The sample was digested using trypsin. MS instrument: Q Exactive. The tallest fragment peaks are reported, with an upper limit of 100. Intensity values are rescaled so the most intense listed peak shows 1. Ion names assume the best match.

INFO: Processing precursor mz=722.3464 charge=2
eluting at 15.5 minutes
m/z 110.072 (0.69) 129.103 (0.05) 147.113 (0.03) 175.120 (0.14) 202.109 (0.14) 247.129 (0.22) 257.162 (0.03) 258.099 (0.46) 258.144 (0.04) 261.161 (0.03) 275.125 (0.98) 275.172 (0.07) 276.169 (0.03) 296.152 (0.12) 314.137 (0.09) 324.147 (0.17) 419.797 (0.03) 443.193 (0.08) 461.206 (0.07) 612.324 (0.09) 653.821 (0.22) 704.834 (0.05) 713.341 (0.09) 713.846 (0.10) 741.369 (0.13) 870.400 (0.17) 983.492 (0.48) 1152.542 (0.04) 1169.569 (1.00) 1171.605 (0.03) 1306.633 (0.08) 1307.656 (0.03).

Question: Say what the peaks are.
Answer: 110.072 (immonium H); 175.120 (y(1)); 247.129 (a(2)); 275.125 (b(2)); 276.169 (y(2)); 296.152 (internal-HW-CO); 324.147 (internal-HW); 443.193 (b(3)-H2O); 461.206 (b(3)); 612.324 (y(5)); 653.821 (y(10) 2+); 713.341 (parent-H2O 2+); 713.846 (parent-H2O 2+ iso1); 741.369 (y(6)); 870.400 (y(7)); 983.492 (y(8)); 1152.542 (y(9)-NH3); 1169.569 (y(9)); 1306.633 (y(10))

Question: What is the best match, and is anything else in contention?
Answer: HHWLEEAQHTR (prob. 99%)